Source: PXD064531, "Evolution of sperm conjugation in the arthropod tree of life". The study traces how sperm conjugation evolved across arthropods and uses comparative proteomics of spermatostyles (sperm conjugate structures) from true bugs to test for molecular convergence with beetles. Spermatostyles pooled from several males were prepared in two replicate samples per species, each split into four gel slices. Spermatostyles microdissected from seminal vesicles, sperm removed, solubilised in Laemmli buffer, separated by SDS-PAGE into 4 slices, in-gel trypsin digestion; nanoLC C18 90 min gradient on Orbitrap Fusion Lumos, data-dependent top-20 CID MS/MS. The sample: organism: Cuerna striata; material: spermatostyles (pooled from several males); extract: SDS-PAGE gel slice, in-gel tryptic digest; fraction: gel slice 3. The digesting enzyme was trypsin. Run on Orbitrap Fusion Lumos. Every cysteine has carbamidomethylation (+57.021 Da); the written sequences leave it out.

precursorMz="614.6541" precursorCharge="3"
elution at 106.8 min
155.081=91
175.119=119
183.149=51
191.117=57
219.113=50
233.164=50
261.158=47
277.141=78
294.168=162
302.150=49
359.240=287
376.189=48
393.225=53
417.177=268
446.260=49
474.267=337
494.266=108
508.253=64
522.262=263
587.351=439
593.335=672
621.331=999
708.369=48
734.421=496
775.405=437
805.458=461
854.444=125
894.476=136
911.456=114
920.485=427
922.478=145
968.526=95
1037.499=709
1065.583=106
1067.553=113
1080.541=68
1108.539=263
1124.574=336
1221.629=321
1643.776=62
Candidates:
- HRPMVPGFDAFIDALR (99%)
Mods: none
Formula: C84H128N24O21S
Explained intensity: 91%
Cleavages seen: 12 of 15
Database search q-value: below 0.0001
Measured neutral mass: 1840.940 Da
Residues whose order the peaks leave open: H1-R2, P3-M4, A14-L15
Peak assignments: y1 +R (175.119), y3 +AL (359.240), y4 +D (474.267), y5 +I (587.351), y6 +F (734.421), y7 +A (805.458), y8 +D (920.485), y9 +F (1067.553), y10 +G (1124.574), y11 +P (1221.629), b2 +HR (294.168), b4 +PM (522.262), b5 +V (621.331), b7 +PG (775.405), b8 +F (922.478), b9 +D (1037.499), b10 +A (1108.539), b2-NH3 (277.141), a4 (494.266), a5 (593.335), a8 (894.476), a10 (1080.541), internal PG (155.081), internal AF-CO (191.117), internal AF (219.113), internal FI-CO (233.164), internal FI (261.158), internal PGF (302.150), internal FID (376.189), internal PGFD (417.177)